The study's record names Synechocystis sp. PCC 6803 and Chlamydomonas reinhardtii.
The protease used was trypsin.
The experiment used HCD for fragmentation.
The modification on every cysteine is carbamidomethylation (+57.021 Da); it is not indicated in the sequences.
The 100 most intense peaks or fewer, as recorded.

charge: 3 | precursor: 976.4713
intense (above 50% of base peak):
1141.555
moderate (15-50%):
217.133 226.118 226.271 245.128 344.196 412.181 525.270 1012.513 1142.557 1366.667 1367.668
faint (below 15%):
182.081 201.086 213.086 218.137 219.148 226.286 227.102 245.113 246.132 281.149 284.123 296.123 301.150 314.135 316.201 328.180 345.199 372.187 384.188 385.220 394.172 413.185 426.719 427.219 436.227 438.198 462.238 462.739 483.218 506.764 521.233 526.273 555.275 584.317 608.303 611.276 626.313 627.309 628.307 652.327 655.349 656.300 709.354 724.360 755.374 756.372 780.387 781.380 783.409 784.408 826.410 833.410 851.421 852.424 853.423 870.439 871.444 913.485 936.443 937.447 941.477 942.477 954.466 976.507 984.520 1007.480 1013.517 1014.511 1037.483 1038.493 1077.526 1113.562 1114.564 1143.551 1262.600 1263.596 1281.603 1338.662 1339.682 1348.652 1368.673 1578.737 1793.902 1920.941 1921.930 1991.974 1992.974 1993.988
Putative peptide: RVEQAAQSAAEPQPDTLGAAPEGQPFVY 90%
Modifications: none
Chemical formula: C128H195N35O44
Theoretical neutral mass: 2926.4097 Da
Intensity explained: 75%
Organism: Chlamydomonas reinhardtii
What each peak is: 182.081 y1; 201.086 AE internal; 213.086 PD internal; 217.133 PF-CO internal; 218.137 PF-CO internal iso1; 226.118 PQ internal; 227.102 EP internal; 245.128 PF internal; 246.132 PF internal iso1; 281.149 y2; 284.123 PEG internal; 296.123 PDT-H2O internal; 314.135 PDT internal; 328.180 b6^2; 344.196 PFV internal; 345.199 PFV internal iso1; 385.220 b3; 412.181 PEGQ internal; 413.185 PEGQ internal iso1; 426.719 b8-H2O^2; 427.219 PDTL internal; 438.198 PQPD internal; 462.238 b9-H2O^2; 462.739 b9-H2O^2 iso1; 506.764 b10^2; 525.270 y4; 526.273 y4 iso1; 555.275 PDTLGA internal; 584.317 b5; 652.327 PQPDTL internal; 655.349 b6; 656.300 PEGQPF internal; 783.409 b7; 784.408 b7 iso1; 870.439 b8; 871.444 b8 iso1; 913.485 a9; 936.443 y8; 937.447 y8 iso1; 941.477 b9; 942.477 b9 iso1; 984.520 a10; 1007.480 y9; 1012.513 b10; 1013.517 b10 iso1; 1113.562 a11; 1114.564 a11 iso1; 1141.555 b11; 1142.557 b11 iso1; 1143.551 b11 iso2; 1348.652 b13-H2O; 1366.667 b13; 1367.668 b13 iso1; 1368.673 b13 iso2; 1578.737 b15; 1920.941 b19; 1921.930 b19 iso1; 1991.974 b20; 1992.974 b20 iso1; 1993.988 b20 iso2